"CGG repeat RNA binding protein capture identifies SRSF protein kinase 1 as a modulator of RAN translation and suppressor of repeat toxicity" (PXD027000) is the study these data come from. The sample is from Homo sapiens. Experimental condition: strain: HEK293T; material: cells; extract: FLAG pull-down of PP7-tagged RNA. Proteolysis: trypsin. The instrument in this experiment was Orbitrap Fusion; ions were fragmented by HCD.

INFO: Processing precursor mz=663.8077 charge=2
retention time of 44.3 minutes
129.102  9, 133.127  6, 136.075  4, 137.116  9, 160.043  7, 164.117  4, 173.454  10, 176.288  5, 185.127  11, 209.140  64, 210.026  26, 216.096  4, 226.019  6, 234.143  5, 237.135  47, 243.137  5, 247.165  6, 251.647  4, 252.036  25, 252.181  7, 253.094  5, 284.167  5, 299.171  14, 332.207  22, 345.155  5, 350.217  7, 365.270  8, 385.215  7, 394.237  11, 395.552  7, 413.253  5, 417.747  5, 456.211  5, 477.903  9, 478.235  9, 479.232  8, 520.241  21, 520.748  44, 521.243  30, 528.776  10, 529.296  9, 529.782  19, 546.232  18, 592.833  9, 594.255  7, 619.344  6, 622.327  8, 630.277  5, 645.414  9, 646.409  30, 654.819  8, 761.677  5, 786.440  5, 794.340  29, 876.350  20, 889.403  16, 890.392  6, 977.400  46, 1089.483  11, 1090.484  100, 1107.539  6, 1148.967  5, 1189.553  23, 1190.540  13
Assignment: HVLTGSADNSC(+57.02)R(+10.01)
Match confidence: secure
Other contenders: none in contention
Modified residues: carbamidomethylation on C11 and a heavy SILAC label on R12; Calculated monoisotopic mass: 1325.6022 Da; Precursor error: -1.0 ppm; Matched intensity: 40%; Cleavages seen: 7 of 11; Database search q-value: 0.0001; Protein match: Eukaryotic translation initiation factor 3 subunit I (EIF3I, Q13347); Location: 66-77; Order taken from the database: G5-D8, N9-S10
Marked peaks: 185.127 (y1), 209.140 (a2), 216.096 (int GSA), 237.135 (b2), 332.207 (b3-H2O), 345.155 (y2), 350.217 (b3), 546.232 (y4), 876.350 (y8), 977.400 (y9), 1090.484 (y10), 1189.553 (y11)